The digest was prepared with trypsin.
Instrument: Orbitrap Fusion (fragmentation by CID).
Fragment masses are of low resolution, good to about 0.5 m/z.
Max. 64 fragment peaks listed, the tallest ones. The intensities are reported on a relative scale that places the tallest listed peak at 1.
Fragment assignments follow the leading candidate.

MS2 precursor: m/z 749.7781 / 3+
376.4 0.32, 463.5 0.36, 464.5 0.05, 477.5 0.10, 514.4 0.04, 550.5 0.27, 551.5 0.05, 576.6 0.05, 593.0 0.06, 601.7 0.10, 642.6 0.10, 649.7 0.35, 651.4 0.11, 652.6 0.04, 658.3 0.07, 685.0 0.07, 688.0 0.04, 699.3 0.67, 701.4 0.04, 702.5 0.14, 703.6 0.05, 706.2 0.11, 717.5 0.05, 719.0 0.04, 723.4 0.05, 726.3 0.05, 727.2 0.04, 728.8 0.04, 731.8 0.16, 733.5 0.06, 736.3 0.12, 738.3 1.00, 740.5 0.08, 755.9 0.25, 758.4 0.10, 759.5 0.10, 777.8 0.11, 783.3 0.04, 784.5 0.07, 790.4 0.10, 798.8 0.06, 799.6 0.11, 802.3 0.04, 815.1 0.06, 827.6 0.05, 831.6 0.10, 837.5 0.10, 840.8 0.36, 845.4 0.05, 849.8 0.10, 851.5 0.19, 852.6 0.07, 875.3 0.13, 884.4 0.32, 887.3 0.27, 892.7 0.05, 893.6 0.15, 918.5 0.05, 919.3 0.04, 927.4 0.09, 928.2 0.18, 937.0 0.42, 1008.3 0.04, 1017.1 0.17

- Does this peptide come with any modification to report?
  Yes, the peptide bears a TMT 6/10/11-plex tag on K7 and a TMT 6/10/11-plex tag on K16.

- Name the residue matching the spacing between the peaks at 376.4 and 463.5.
  Difference 87.1, in line with serine (S) (residue mass 87.0).

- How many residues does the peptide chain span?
  The peptide is 16 residues long.

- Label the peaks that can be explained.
  376.4 (y1); 463.5 (y2); 550.5 (y3); 651.4 (y4); 738.3 (y5); 851.5 (y6); 783.3 (y10²⁺); 649.7 (b9²⁺); 699.3 (b10²⁺); 755.9 (b11²⁺); 849.8 (b13²⁺); 840.8 (b13-H2O²⁺); 464.5 (y2 iso1); 551.5 (y3 iso1); 652.6 (y4 iso1); 852.6 (y6 iso1)

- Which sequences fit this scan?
  1. IIVDELK(+229.16)QEVISTSSK(+229.16) 0.95

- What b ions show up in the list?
  b9, b10, b11 and b13.

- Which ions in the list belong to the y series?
  y1, y2, y3, y4, y5, y6 and y10.